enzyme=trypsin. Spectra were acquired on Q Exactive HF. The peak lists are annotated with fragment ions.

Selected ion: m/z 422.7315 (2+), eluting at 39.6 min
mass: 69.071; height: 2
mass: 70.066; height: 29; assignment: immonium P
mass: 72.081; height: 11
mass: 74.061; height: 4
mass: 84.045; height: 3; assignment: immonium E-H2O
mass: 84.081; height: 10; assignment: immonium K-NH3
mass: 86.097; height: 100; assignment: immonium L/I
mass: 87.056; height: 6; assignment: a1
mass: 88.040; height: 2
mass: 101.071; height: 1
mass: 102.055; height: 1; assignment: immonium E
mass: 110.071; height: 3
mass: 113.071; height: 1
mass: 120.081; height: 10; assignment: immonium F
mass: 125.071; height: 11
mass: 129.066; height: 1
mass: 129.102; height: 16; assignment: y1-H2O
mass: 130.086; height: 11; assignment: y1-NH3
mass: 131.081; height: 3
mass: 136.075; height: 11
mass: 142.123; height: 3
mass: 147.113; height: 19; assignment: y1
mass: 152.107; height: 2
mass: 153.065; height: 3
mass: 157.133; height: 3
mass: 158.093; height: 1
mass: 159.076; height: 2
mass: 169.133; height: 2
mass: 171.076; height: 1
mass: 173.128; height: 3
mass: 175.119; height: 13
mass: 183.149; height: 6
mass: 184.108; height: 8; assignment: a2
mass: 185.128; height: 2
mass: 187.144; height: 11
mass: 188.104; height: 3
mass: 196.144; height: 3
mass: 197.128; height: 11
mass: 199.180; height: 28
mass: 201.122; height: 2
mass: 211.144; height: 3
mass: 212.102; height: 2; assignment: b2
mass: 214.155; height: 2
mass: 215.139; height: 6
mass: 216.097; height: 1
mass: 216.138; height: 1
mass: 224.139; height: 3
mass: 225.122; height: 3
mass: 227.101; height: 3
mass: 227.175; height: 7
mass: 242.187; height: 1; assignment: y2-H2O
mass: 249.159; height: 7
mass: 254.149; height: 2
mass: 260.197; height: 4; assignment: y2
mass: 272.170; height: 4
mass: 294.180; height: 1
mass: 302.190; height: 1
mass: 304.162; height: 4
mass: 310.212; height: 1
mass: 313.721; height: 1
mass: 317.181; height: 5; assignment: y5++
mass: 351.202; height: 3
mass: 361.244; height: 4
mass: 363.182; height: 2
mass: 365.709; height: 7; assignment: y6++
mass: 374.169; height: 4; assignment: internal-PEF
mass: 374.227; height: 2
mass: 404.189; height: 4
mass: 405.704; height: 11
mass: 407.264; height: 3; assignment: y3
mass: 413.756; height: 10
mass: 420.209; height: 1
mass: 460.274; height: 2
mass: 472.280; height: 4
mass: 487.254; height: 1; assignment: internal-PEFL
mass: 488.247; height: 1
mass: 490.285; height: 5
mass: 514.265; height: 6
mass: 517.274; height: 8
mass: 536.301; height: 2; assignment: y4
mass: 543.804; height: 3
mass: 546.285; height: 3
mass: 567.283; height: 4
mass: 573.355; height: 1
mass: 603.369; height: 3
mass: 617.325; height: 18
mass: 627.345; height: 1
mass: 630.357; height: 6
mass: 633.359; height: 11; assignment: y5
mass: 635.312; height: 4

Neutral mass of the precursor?
It is 843.448 Da, since (m/z − 1.00728) × 2 gives that value.

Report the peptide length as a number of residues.
7 residues.

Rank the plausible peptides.
NPPEFLK (near certain)

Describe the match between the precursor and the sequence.
Error -0.7 ppm vs. calculated m/z 422.7318.

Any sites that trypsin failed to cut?
Missed sites: 0.

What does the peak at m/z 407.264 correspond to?
m/z: 407.264 | Ion: y3 | Description: the last 3 residues (FLK), charge 1+

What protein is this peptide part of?
Fumarylacetoacetase-like C-terminal domain-containing protein (A0A7M7LK11), residues 301 to 307.